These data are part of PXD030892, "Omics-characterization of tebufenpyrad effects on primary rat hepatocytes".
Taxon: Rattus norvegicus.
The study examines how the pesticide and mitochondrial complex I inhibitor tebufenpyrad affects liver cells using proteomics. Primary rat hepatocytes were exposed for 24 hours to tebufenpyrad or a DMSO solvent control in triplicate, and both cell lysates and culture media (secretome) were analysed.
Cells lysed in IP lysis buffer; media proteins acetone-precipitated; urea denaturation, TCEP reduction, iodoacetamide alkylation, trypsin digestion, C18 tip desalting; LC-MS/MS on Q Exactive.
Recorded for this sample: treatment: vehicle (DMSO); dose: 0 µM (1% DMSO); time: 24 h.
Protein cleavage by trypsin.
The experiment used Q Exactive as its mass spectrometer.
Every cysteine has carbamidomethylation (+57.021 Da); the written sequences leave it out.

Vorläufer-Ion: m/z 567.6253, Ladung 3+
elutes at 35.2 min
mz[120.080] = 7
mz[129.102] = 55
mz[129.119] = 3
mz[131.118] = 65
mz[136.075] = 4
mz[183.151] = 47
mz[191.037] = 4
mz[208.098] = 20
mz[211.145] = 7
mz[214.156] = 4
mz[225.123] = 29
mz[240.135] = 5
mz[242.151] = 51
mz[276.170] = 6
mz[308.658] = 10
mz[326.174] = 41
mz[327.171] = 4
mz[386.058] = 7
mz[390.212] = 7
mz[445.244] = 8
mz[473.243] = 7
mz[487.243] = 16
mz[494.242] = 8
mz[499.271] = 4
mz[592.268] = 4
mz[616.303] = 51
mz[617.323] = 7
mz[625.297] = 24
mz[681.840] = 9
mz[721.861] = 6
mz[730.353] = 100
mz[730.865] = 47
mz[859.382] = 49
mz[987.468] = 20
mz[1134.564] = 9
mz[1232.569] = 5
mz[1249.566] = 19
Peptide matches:
  LQPLDFKENPEQSR | confident, 99%
Elemental formula: C74H117N21O25
Theoretical neutral mass: 1699.8529 Da
Explained intensity: 67%
Bonds covered: 9 of 13
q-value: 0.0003
Observed mass: 1699.854 Da
Residues whose order the peaks leave open: L1-Q2, P10-E11, Q12-R14
Fragment ions: y6+ = 730.353 | y5+ = 616.303 | b2+ = 242.151 | y7+ = 859.382 | int(PL-CO) = 183.151 | int(PLD) = 326.174 | b2-NH3+ = 225.123 | y10++ = 625.297 | y10+ = 1249.566 | y12+++ = 487.243 | y5++ = 308.658 | y11++ = 681.840 | y9+ = 1134.564 | y8++ = 494.242 | int(PLDF) = 473.243 | y3+ = 390.212 | int(PL) = 211.145 | immonium F = 120.080 | y12-NH3++ = 721.861 | int(FK) = 276.170 | y10-NH3+ = 1232.569 | a2+ = 214.156